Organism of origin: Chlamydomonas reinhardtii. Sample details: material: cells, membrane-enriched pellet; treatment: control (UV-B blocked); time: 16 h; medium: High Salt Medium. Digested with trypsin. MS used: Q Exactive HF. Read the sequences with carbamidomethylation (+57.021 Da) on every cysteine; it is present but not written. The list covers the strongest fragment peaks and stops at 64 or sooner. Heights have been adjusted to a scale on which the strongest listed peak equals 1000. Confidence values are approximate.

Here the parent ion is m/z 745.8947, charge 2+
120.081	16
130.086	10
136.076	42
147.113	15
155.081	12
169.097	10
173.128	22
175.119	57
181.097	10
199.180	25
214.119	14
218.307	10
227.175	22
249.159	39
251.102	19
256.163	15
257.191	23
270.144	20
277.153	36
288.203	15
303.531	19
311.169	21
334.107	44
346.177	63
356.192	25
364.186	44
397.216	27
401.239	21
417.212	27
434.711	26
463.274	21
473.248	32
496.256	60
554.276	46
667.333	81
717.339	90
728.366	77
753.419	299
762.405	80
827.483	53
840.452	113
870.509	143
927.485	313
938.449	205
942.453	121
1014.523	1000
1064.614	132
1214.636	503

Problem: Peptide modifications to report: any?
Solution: No.

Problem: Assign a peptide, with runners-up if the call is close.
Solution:
  LYSISSSPLEAPAR [almost certain, 99%]

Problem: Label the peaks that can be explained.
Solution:
  175.119 y1 +R
  753.419 y7
  840.452 y8 +S
  927.485 y9 +S
  1014.523 y10 +S
  1214.636 y12 +SI
  277.153 b2 +LY
  364.186 b3 +S
  397.216 y4-NH3
  346.177 b3-H2O
  249.159 a2
  169.097 internal AP
  251.102 internal YS
  136.076 imm. Y